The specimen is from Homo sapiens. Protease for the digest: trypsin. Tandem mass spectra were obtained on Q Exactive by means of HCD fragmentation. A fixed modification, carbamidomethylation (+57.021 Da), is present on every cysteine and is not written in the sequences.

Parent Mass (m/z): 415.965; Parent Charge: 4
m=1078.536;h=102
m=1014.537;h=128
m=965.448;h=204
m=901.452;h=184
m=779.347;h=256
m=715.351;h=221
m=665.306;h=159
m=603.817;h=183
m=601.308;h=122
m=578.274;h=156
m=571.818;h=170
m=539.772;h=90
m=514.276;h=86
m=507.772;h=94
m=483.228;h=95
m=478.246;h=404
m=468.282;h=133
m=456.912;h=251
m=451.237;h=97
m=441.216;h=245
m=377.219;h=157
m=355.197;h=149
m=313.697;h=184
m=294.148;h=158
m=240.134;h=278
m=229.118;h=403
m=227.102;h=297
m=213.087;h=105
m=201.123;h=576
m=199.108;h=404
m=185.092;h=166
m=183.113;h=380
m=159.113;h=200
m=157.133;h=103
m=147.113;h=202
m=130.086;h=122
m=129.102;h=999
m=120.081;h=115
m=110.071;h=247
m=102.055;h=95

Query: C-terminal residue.
The residue is lysine (K).

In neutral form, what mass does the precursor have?
By the relation M = (m/z − 1.00728) × 4, M is 1659.831 Da.

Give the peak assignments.
imm(E) at 102.055 | imm(H) at 110.071 | imm(F) at 120.081 | y1-H2O at 129.102 | y1-NH3 at 130.086 | y1 at 147.113 | internal DP-CO at 185.092 | internal PE-CO at 199.108 | a2 at 201.123 | internal DP at 213.087 | internal PE at 227.102 | b2 at 229.118 | y2 at 294.148 | internal PEK at 355.197 | y3-CH4SO at 377.219 | y3 at 441.216 | internal PEKL at 468.282 | y12^3 at 478.246 | y8^2 at 483.228 | y9-CH4SO^2 at 507.772 | y4-CH4SO at 514.276 | y9^2 at 539.772 | y10-CH4SO^2 at 571.818 | y4 at 578.274 | y5-CH4SO at 601.308 | y10^2 at 603.817 | y5 at 665.306 | y6-CH4SO at 715.351 | y6 at 779.347 | y8-CH4SO at 901.452 | y8 at 965.448 | y9-CH4SO at 1014.537 | y9 at 1078.536

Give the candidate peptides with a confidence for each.
IDPEKLSVNSHFM(ox)K, confident, 99%

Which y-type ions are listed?
y1, y2, y3, y4, y5, y6, y8, y9, y10 and y12.

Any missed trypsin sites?
1, C-terminal to K5.

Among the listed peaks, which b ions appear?
b2.

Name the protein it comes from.
Acyl carrier protein, mitochondrial (NDUFAB1, O14561), residues 93 to 106.